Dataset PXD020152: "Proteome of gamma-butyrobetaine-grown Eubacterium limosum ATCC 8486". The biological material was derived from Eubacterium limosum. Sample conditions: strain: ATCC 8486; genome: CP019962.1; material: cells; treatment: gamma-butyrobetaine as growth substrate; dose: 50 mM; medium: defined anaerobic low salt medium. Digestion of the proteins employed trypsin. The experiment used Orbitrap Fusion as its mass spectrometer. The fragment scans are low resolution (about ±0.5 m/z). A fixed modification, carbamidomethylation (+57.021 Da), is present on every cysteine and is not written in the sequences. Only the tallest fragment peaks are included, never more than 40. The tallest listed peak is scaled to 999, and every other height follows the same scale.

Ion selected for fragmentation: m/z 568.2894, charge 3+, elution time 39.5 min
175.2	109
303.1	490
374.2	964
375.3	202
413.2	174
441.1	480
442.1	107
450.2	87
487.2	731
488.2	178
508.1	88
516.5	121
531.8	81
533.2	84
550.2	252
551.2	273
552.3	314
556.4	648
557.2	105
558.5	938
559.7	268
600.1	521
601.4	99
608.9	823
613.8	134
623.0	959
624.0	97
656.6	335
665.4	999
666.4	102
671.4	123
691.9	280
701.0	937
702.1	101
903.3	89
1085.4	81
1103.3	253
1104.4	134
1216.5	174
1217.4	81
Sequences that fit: {"ETDLESEVEALIAQR": 0.99}
Modified residues: none; Chemical formula: C71H119N19O29; Explained intensity: 78%; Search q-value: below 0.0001
Assigned peaks: 665.4 (b12^2); 374.2 (y3); 623.0 (y11^2); 558.5 (y10^2); 701.0 (b13^2); 608.9 (b11^2); 487.2 (y4); 303.1 (y2); 441.1 (b4-H2O or y8-H2O^2); 656.6 (b12-H2O^2); 552.3 (b10^2); 691.9 (b13-H2O^2); 1103.3 (b10); 375.3 (y3 M+1); 488.2 (y4 M+1); 1216.5 (b11); 1104.4 (b10 M+1); 613.8 (y11-H2O^2); 671.4 (y6); 516.5 (b9^2); 175.2 (y1); 903.3 (b8); 508.1 (b9-H2O^2 or b9-NH3^2); 450.2 (y8^2); 1217.4 (b11 M+1); 1085.4 (b10-H2O)